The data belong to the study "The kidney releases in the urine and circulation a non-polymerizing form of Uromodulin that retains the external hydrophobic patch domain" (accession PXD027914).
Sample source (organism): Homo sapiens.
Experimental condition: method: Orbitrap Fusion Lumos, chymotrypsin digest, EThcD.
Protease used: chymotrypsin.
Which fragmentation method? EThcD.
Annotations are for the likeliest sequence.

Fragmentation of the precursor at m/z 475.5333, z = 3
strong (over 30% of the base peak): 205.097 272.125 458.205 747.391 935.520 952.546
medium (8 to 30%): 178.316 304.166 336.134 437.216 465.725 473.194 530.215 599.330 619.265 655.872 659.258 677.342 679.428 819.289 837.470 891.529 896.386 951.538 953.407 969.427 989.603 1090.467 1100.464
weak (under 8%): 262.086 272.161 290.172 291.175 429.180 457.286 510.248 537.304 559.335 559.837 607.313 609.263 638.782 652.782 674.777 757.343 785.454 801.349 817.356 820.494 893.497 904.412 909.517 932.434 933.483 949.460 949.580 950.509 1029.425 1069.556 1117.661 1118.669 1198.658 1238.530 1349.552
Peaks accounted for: y1 +W (205.097), y4 +PAH (510.248), y8 (969.427), z5 (607.313), z7 +EC[Carbamidomethyl] (896.386), z8 +G (953.407), z9 +H (1090.467), b2 +TC[Carbamidomethyl] (262.086), c3 +TC[Carbamidomethyl]G (336.134), c4 +H (473.194), c5 +G (530.215), c6 +E (659.258), c7 +C[Carbamidomethyl] (819.289), c9 +IP (1029.425), c10 +A (1100.464), c11++ +H (619.265)
Ranked matches:
* TC[Carbamidomethyl]GHGEC[Carbamidomethyl]IPAHW (99%)
Error: +1.4 ppm
Cleavages seen: 10 of 11
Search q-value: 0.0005
From protein: Low-density lipoprotein receptor-related protein 2 (LRP2, P98164)
Position in protein: 1073-1084
Species: Homo sapiens
Neutral mass: 1423.578 Da